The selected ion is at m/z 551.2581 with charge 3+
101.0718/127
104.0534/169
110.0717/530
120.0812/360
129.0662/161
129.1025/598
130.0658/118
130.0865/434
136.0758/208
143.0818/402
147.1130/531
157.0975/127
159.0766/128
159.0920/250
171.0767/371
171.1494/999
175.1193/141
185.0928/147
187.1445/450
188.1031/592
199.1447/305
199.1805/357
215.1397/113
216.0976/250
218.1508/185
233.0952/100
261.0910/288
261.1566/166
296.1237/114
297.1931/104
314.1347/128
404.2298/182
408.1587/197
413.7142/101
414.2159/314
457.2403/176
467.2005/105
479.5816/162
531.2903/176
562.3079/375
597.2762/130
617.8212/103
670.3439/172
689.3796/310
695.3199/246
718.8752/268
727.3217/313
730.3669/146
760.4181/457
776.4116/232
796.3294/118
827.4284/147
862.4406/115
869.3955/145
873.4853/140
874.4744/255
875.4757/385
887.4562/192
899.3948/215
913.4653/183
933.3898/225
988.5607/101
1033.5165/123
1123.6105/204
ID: VVMEFLHEC[+57.0215]M[+15.9949]VNK (confident, 99%)
Precursor mass error: -2.6 ppm
Intensity explained: 36%
Cleavages seen: 6 of 12
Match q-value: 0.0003
Residues the ladder does not order: M3-E4, F5-L6, E8-V11
Fragment assignments: 104.0534 imm. M, 110.0717 imm. H, 120.0812 imm. F, 129.1025 y1-H2O, 130.0865 y1-NH3, 147.1130 y1, 171.1494 a2, 199.1447 b2, 261.1566 y2, 408.1587 int(MEF), 467.2005 y7²⁺, 597.2762 y9²⁺, 695.3199 y11-CH4SO²⁺, 727.3217 y11²⁺, 796.3294 y6, 869.3955 y7-CH4SO, 933.3898 y7

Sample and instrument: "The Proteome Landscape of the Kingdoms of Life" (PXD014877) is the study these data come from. The sample: organism: Gallus gallus; fraction: high-pH fraction 7. Digestion enzyme: trypsin. Acquisition: HCD on Q Exactive.